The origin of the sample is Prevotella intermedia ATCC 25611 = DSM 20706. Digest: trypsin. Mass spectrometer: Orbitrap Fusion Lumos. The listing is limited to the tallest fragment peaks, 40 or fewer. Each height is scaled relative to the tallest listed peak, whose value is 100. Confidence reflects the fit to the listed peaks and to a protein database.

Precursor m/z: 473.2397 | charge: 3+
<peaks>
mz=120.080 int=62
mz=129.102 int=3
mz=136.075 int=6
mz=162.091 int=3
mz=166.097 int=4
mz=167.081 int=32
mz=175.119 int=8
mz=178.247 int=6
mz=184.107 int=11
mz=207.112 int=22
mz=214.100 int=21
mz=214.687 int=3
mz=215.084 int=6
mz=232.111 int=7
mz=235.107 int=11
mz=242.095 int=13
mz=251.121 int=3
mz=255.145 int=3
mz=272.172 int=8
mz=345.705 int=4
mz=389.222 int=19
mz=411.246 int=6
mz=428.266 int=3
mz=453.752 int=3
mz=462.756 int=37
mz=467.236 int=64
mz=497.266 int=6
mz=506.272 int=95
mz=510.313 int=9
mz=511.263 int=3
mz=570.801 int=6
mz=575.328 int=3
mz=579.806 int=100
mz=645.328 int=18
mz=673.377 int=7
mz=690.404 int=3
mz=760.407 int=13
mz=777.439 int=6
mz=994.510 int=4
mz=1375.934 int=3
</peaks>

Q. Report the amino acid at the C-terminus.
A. R (arginine).

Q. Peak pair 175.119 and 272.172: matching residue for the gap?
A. A difference of 97.053 is observed; it matches proline (P), residue mass 97.053.

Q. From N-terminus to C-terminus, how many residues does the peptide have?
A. A total of 11 residues.

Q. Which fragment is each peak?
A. 579.806 -> y9²⁺, 506.272 -> y8²⁺, 467.236 -> precursor-H2O³⁺, 120.080 -> F immonium, 462.756 -> y7²⁺, 207.112 -> internal-FS-CO, 389.222 -> y6²⁺, 645.328 -> y10²⁺, 242.095 -> b2-H2O, 760.407 -> y6-NH3, 235.107 -> internal-FS, 510.313 -> y4-NH3, 175.119 -> y1, 272.172 -> y2, 673.377 -> y5-NH3, 232.111 -> a2, 497.266 -> y8-H2O²⁺, 570.801 -> y9-H2O²⁺, 136.075 -> Y immonium, 777.439 -> y6, 411.246 -> y3-NH3, 345.705 -> y5²⁺, 994.510 -> y8-NH3, 690.404 -> y5, 453.752 -> y7-H2O²⁺, 255.145 -> y2-NH3

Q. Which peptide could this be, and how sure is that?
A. QMFSFSYVRPR - confident, 99%

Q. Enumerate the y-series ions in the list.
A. y1, y2, y5, y6, y7, y8, y9 and y10.

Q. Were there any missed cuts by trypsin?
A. Zero missed sites.